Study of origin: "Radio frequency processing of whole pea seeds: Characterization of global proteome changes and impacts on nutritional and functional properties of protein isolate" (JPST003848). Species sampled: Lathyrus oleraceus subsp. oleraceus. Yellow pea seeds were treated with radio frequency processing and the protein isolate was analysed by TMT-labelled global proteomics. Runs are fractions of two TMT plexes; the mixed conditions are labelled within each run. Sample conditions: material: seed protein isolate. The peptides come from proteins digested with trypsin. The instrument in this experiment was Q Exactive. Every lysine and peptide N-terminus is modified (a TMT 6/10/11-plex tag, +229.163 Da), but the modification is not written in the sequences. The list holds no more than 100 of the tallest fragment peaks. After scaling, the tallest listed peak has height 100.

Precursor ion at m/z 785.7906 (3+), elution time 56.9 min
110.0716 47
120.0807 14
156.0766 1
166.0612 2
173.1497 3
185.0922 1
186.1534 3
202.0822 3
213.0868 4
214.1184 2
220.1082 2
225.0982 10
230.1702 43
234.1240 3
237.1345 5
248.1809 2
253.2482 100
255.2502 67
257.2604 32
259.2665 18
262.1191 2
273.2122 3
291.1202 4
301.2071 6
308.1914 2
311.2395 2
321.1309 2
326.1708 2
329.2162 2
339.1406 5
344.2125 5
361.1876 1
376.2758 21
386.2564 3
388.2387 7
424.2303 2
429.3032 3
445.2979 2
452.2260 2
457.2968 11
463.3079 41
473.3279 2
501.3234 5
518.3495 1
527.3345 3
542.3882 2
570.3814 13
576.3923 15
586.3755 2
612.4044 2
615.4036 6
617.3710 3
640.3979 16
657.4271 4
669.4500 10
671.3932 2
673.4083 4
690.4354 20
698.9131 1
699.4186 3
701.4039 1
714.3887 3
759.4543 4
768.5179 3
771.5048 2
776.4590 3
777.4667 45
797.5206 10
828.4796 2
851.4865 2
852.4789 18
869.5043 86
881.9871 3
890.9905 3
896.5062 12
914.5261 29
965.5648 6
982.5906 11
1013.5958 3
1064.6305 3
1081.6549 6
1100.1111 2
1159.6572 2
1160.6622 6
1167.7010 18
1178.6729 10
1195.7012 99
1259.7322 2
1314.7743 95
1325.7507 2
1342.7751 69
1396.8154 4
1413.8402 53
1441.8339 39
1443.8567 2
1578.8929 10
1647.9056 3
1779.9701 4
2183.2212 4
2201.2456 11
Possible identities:
1. ASIRPDIVNFVHSNISK 99%
Formula: C100[13C]8H177N27[15N]2O29
Theoretical neutral mass: 2354.3476 Da
Error: +1.0 ppm
Explained intensity: 71%
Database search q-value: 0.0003
From protein: 60S ribosomal protein L4 (KIW84_061902, A0A9D4W4E5)
Location: 34-50
Species: Pisum sativum
Measured neutral mass: 2354.350 Da
Residues whose order the peaks leave open: P5-D6
Peak assignments:
110.07: imm. H
120.08: imm. F
185.09: PD-CO internal
202.08: SN internal
213.09: PD internal
214.12: VN internal
225.10: HS internal
230.17: cleaved tag
234.12: NF-CO internal
237.13: VH internal
262.12: NF internal
273.21: a1
301.21: b1
321.13: HSN-H2O internal
326.17: PDI internal
329.22: b4++
339.14: HSN internal
361.19: VNF internal
376.28: y1
388.24: b2
445.30: y2-H2O
452.23: HSNI internal
463.31: y2
473.33: a3
501.32: b3
576.39: y3
640.40: b4-NH3
657.43: b4
673.41: y4-NH3
690.44: y4
759.45: y5-H2O
777.47: y5
851.49: b6-H2O
852.48: b6-NH3
869.50: b6
914.53: y6
965.56: b7-NH3
982.59: b7
1013.60: y7
1064.63: b8-NH3
1081.65: b8
1160.66: y8
1167.70: a9
1178.67: b9-NH3
1195.70: b9
1314.77: a10
1325.75: b10-NH3
1342.78: b10
1413.84: a11
1441.83: b11
1578.89: b12
1647.91: b13-H2O
1779.97: b14